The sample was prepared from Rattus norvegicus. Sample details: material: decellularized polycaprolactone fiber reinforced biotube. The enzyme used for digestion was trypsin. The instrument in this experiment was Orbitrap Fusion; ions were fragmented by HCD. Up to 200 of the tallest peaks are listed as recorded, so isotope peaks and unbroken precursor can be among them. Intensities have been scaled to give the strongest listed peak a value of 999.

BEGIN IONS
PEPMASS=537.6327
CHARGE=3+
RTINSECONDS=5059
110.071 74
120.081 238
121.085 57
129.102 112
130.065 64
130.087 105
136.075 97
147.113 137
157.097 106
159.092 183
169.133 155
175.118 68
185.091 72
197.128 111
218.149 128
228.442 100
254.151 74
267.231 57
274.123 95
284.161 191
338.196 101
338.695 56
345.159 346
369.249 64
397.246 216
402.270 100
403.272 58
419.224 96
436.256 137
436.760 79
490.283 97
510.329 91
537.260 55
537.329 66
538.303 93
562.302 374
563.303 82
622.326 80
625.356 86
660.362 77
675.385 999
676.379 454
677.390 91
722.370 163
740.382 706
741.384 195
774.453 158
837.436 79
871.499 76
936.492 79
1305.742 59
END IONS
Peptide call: SPVLLDDPVLC(cam)AIAK [0.99]
Mods: carbamidomethylation on C11; Elemental formula: C72H123N17O22S; Mass error: +0.8 ppm; Protein match: 3-alpha-hydroxysteroid dehydrogenase (Akr1c9, P23457); Position in protein: 232-246; Taxon: Rattus norvegicus; Order not fixed by the main ion series: S1-P2, A12-I13
Marked peaks:
ion	m/z
y6	675.39
b7	740.38
y5	562.30
internal LC(cam)A	345.16
b4	397.25
b7+i	741.38
b3	284.16
b7-18	722.37
y7	774.45
internal PV-28	169.13
y8^2	436.26
y1	147.11
y2	218.15
y1-18	129.10
internal PV	197.13
a2	157.10
y1-17	130.09
y6^2	338.20
y4	402.27
internal LC(cam)	274.12
b5	510.33
b6	625.36
y5+i	563.30
y8^2+i	436.76
b8	837.44
y8	871.50
b2	185.09
a4	369.25
y4+i	403.27
y6^2+i	338.70